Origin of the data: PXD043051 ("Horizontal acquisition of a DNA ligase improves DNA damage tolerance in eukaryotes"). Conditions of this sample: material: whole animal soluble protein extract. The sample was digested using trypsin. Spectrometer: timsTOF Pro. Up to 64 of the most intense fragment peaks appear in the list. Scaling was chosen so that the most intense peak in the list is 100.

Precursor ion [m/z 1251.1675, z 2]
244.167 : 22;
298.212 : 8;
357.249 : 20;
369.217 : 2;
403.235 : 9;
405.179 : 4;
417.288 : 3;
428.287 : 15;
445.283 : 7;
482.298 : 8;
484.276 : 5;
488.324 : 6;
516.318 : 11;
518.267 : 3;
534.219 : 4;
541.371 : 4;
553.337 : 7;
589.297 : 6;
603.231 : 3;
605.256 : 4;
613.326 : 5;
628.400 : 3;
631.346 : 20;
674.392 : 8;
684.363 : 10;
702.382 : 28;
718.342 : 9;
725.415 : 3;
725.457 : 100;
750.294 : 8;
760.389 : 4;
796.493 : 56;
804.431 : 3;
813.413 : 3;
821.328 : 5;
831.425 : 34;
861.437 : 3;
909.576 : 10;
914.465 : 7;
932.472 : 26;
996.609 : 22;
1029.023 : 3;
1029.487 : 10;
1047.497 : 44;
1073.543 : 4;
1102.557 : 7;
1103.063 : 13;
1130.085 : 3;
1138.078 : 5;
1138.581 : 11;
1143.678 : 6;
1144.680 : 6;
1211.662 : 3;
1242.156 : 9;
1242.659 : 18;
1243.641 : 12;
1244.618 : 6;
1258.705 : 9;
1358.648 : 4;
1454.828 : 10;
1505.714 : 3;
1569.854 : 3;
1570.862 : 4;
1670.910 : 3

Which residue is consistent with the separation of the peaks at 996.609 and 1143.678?
Subtraction gives 147.069, which matches the residue mass of phenylalanine (F) (147.068).

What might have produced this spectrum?
IIAFADAETDPVDFSIAPSLAIPK
Confidence: 99%

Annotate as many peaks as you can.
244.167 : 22 y2;
298.212 : 8 b3;
357.249 : 20 y3;
369.217 : 2 ?;
403.235 : 9 int IAFA;
405.179 : 4 int AFAD;
417.288 : 3 a4;
428.287 : 15 y4;
445.283 : 7 b4;
482.298 : 8 int PSLAI;
484.276 : 5 ?;
488.324 : 6 a5;
516.318 : 11 b5;
518.267 : 3 ?;
534.219 : 4 ?;
541.371 : 4 y5;
553.337 : 7 ?;
589.297 : 6 ?;
603.231 : 3 ?;
605.256 : 4 ?;
613.326 : 5 ?;
628.400 : 3 y6;
631.346 : 20 b6;
674.392 : 8 a7;
684.363 : 10 ?;
702.382 : 28 b7;
718.342 : 9 ?;
725.415 : 3 ?;
725.457 : 100 y7;
750.294 : 8 ?;
760.389 : 4 ?;
796.493 : 56 y8;
804.431 : 3 ?;
813.413 : 3 b8-H2O;
821.328 : 5 ?;
831.425 : 34 b8;
861.437 : 3 ?;
909.576 : 10 y9;
914.465 : 7 b9-H2O;
932.472 : 26 b9;
996.609 : 22 y10;
1029.023 : 3 y20++;
1029.487 : 10 b10-H2O;
1047.497 : 44 b10;
1073.543 : 4 ?;
1102.557 : 7 y21++;
1103.063 : 13 y21++ isotope;
1130.085 : 3 ?;
1138.078 : 5 y22++;
1138.581 : 11 y22++ isotope;
1143.678 : 6 y11;
1144.680 : 6 y11 isotope;
1211.662 : 3 ?;
1242.156 : 9 precursor-H2O++;
1242.659 : 18 precursor-NH3++;
1243.641 : 12 ?;
1244.618 : 6 ?;
1258.705 : 9 y12;
1358.648 : 4 b13;
1454.828 : 10 y14;
1505.714 : 3 b14;
1569.854 : 3 y15;
1570.862 : 4 y15 isotope;
1670.910 : 3 y16

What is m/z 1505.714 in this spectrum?
Peak at m/z 1505.714, assigned b14: the first 14 residues (IIAFADAETDPVDF), charge 1+.

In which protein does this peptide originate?
acetyl-CoA C-acetyltransferase (EDS130_LOCUS16651, A0A814JCP3, Adineta ricciae), residues 312 to 335.